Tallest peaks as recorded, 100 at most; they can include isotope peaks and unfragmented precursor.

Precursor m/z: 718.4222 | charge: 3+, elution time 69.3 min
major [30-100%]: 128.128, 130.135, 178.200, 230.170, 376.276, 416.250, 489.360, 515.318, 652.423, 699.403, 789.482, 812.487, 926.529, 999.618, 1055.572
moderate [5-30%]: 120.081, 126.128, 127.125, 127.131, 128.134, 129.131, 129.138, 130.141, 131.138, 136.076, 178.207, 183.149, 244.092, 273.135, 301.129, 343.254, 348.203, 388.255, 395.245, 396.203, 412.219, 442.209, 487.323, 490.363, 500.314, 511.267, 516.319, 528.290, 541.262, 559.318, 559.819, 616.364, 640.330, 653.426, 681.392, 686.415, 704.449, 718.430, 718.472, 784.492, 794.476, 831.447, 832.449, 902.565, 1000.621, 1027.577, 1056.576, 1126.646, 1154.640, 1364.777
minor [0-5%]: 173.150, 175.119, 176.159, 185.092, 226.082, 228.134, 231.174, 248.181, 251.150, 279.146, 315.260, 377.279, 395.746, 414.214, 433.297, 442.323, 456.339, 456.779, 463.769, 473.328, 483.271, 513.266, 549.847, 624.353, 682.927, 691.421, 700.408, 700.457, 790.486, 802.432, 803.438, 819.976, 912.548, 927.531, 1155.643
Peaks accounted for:
| m/z | ion |
|---|---|
| 376.276 | y1 +K[TMT6plex] |
| 489.360 | y2 +L |
| 652.423 | y3 +Y |
| 789.482 | y4 +H |
| 395.245 | y4^2 |
| 902.565 | y5 +L |
| 999.618 | y6 +P |
| 500.314 | y6^2 |
| 549.847 | y7^2 +V |
| 819.976 | y12^2 |
| 416.250 | b1 +[TMT6plex]-W |
| 515.318 | b2 +V |
| 699.403 | b4 +PS |
| 812.487 | b5 +L |
| 926.529 | b6 +N |
| 1055.572 | b7 +E |
| 1154.640 | b8 +V |
| 1364.777 | b10 +PL |
| 681.392 | b4-H2O |
| 794.476 | b5-H2O |
| 388.255 | a1 |
| 487.323 | a2 |
| 784.492 | a5 |
| 1027.577 | a7 |
| 1126.646 | a8 |
| 185.092 | internal PS |
| 226.082 | internal NE-H2O |
| 228.134 | internal LN |
| 244.092 | internal NE |
| 251.150 | internal LH |
| 273.135 | internal HY-CO |
| 301.129 | internal HY |
| 348.203 | internal PLH |
| 412.219 | internal PSLN |
| 414.214 | internal LHY |
| 511.267 | internal PLHY |
| 541.262 | internal PSLNE |
| 624.353 | internal PLHYL |
| 640.330 | internal PSLNEV |
| 136.076 | imm(Y) |
| 230.170 | whole tag |
| 126.128 | reporter ion |
| 127.125 | reporter ion |
| 127.131 | reporter ion |
| 128.128 | reporter ion |
| 128.134 | reporter ion |
| 129.131 | reporter ion |
| 129.138 | reporter ion |
| 130.135 | reporter ion |
| 130.141 | reporter ion |
| 131.138 | reporter ion |
| 231.174 | whole tag 13C |
| 377.279 | y1 13C |
| 395.746 | y4^2 13C |
| 490.363 | y2 13C |
| 516.319 | b2 13C |
| 653.426 | y3 13C |
| 700.408 | b4 13C |
| 790.486 | y4 13C |
| 927.531 | b6 13C |
| 1000.621 | y6 13C |
| 1056.576 | b7 13C |
| 1155.643 | b8 13C |
Interpretation: [TMT6plex]-WVPSLNEVPLHYLK[TMT6plex], 0.99
Molecular formula: C98[13C]8H163N21[15N]2O24
Theoretical neutral mass: 2152.2450 Da
Error: -0.1 ppm
Share of listed intensity explained: 83%
Cleavages seen: 12 of 13
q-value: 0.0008
Residues whose order the peaks leave open: P3-S4

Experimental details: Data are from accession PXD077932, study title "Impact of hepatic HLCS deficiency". Taxonomy: Mus musculus. Sample details: run type: fraction series; material: liver; genotype: Hlcs floxed; time: 24 h fasted; tmt mix: eGFP-injected control and iCre-injected Hlcs liver knockout; fraction: 12. Proteolysis was carried out with trypsin. Spectra were recorded on Orbitrap Fusion Lumos using HCD fragmentation.